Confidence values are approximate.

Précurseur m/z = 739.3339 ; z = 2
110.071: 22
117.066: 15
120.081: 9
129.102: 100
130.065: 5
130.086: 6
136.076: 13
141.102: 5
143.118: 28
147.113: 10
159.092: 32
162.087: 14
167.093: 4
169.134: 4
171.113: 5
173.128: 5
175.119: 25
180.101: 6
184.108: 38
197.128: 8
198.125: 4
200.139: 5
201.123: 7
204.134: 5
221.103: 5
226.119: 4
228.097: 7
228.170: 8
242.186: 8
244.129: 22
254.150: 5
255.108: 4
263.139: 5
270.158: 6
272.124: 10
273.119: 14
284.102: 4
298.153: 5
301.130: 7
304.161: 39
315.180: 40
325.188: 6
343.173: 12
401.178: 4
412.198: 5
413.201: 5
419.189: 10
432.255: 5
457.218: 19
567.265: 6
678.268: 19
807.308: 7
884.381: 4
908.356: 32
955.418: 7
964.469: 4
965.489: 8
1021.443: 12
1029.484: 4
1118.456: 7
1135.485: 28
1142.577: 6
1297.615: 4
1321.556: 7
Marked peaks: y1 +R = 175.119 | y2 +E = 304.161 | y3 +D = 419.189 | y6 +GSD = 678.268 | y7 +E = 807.308 | y8 +T = 908.356 | y9 +I = 1021.443 | y10 +N = 1135.485 | y11 +W = 1321.556 | b2 +[Carbamidomethyl]-VW = 343.173 | b3 +N = 457.218 | y3-H2O = 401.178 | y10-NH3 = 1118.456 | a1 = 129.102 | a2 = 315.180 | WN internal = 301.130 | imm W = 159.092
ID: [Carbamidomethyl]-VWNITEGSDDER (confidence 85%) / none of these (confidence 15%)
Calculated mass: 1476.6481 Da
Intensity explained: 51%
Bonds covered: 9 of 11
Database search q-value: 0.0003
From protein: NADPH-dependent aldehyde reductase YqhD (yqhD, Q46856)
Residues: 311-322
Organism: Escherichia coli
Stretches of unproven order: G7-D9

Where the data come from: Material from Escherichia coli was analysed. Protease used: trypsin. Measured on Q Exactive (HCD).